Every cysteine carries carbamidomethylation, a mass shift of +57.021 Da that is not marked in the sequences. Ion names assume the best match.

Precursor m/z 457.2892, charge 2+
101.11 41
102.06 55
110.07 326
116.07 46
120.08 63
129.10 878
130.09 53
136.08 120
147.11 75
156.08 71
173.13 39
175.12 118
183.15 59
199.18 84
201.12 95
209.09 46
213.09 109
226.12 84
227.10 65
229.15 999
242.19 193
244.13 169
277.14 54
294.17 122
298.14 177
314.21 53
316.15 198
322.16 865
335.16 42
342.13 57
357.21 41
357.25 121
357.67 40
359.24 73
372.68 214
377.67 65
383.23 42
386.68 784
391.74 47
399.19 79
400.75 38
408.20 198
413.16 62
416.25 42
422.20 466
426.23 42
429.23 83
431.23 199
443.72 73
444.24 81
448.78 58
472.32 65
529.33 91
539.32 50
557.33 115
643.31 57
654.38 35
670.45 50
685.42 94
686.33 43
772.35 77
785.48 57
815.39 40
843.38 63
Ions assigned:
ion	m/z
a_1	101.11
b_2-H2O	226.12
b_2-NH3	227.10
y_2	229.15
b_2	244.13
internal DTV-H2O	298.14
internal TVI	314.21
internal DTV	316.15
y_3	357.25
b_7-NH3(2+)	383.23
b_7(2+)	391.74
a_4	416.25
b_4-H2O	426.23
internal DTVI	429.23
b_4	444.24
parent-NH3(2+)	448.78
a_5	529.33
b_5-H2O	539.32
b_5	557.33
y_6	670.45
b_6	685.42
y_7	785.48
Proposed peptide: KDTVIKPL
Confidence: 99%
Other contenders: none in contention
Mods: none
Chemical formula: C42H76N10O12
Monoisotopic mass: 912.5644 Da
Intensity explained: 31%
Precursor neutral mass: 912.564 Da
Specificity: one end was not made by the enzyme
Residues whose order the peaks leave open: T3-V4

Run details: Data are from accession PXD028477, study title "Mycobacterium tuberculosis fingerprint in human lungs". The study's record names Homo sapiens and Mycobacterium tuberculosis H37Rv. Recorded for this sample: material: exhaled breath condensate; extract: total protein, trypsin digest. Enzymatic digestion was performed using trypsin. Instrument of acquisition: Q Exactive HF-X.